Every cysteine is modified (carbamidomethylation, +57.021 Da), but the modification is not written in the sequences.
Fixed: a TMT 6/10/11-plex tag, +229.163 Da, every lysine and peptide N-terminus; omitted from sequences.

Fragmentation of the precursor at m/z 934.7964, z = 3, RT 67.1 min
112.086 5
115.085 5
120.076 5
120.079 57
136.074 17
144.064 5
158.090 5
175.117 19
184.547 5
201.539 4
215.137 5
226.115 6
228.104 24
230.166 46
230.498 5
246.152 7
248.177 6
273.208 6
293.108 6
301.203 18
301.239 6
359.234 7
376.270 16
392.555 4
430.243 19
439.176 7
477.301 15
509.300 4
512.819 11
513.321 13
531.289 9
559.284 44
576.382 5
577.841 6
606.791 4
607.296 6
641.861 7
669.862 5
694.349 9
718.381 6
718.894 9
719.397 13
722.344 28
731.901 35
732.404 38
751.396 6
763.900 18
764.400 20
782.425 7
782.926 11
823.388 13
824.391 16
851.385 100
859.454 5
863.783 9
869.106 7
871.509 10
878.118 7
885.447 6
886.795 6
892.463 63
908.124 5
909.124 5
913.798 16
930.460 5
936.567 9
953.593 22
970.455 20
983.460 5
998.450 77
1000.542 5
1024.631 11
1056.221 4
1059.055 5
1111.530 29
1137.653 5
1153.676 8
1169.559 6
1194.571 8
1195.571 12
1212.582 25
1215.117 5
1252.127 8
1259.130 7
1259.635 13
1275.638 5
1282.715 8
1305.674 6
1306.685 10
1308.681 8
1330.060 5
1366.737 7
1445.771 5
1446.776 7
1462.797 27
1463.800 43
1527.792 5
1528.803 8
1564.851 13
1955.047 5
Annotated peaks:
175.117	y1 +R
246.152	y2 +A
359.234	y3 +L
509.300	y7++
301.203	b1 +A
430.243	b2 +E
559.284	b3 +E
722.344	b4 +Y
851.385	b5 +E
998.450	b6 +F
1111.530	b7 +L
1212.582	b8 +T
158.090	y1-NH3
953.593	y7-CH4SO
477.301	y7-CH4SO++
1024.631	y8-CH4SO
1153.676	y9-CH4SO
1282.715	y10-CH4SO
1194.571	b8-H2O
273.208	a1
531.289	a3
694.349	a4
823.388	a5
970.455	a6
112.086	Imm-R-NH3
120.079	Imm-F
136.074	Imm-Y
230.166	cleaved tag
Putative peptide: AEEYEFLTPM[+15.9949]EEAPKGM[+15.9949]LAR
Confidence in the match: high, 99%
Mods: oxidation on M10 and oxidation on M17 | Monoisotopic mass: 2801.4021 Da | Mass error: -12.4 ppm | Intensity explained: 47% | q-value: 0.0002 | Protein match: Rho GDP-dissociation inhibitor 1 (Arhgdia, Q99PT1) | Residues: 153-172 | Organism: Mus musculus | Neutral mass: 2801.367 Da | Residues the ladder does not order: P9-A13, P14-M17

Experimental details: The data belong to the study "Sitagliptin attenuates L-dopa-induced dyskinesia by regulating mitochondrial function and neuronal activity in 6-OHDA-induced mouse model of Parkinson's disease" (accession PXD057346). Species: Mus musculus. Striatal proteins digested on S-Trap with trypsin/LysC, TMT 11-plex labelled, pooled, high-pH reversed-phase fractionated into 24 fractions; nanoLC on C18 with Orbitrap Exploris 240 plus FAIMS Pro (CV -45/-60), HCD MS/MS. The sample: run type: fraction series; material: striatum; mixed conditions: vehicle + L-dopa and sitagliptin + L-dopa; fraction: fraction 09. Digestion enzyme: trypsin. Note that the data were acquired on Orbitrap Exploris 240 with HCD fragmentation.